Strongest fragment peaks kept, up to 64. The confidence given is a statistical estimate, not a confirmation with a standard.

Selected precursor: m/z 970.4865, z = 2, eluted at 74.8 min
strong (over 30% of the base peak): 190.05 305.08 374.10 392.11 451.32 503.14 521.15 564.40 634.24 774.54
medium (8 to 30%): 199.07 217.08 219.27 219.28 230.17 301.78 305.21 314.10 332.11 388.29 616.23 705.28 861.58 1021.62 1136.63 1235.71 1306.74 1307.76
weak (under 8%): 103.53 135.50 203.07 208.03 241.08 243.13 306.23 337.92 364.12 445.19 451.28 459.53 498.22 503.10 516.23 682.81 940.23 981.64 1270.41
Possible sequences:
- (ac)-M(ox)DSEIAVDC(cam)SPLLK(tmtpro) | very strong
Mods: acetylation on the N-terminus, oxidation on M1, carbamidomethylation on C9 and a TMTpro tag on K14; Elemental formula: C76[13C]7H139N17[15N]2O29S2; Monoisotopic mass: 1938.9603 Da; Matched intensity: 84%; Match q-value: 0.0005; Precursor neutral mass: 1938.958 Da; Residues whose order the peaks leave open: D8-C9, P11-L12
Ions assigned: 190.05 is b1, 199.07 is internal SE-H2O, 203.07 is internal DS, 217.08 is internal SE, 241.08 is b2-CH4SO, 243.13 is internal EI, 305.08 is b2, 305.21 is cleaved tag, 314.10 is internal DSE-H2O, 332.11 is internal DSE, 364.12 is a3, 374.10 is b3-H2O, 392.11 is b3, 445.19 is internal DSEI, 451.32 is y1, 503.14 is b4-H2O, 521.15 is b4, 564.40 is y2, 616.23 is b5-H2O, 634.24 is b5, 705.28 is b6, 774.54 is y4, 861.58 is y5, 1136.63 is y7, 1235.71 is y8, 1306.74 is y9, 1307.76 is y9 13C

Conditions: Source species: Arabidopsis thaliana. Recorded for this sample: material: seedlings; medium: MS solid medium. Proteolysis was carried out with trypsin. MS/MS on Q Exactive HF, fragmentation by HCD.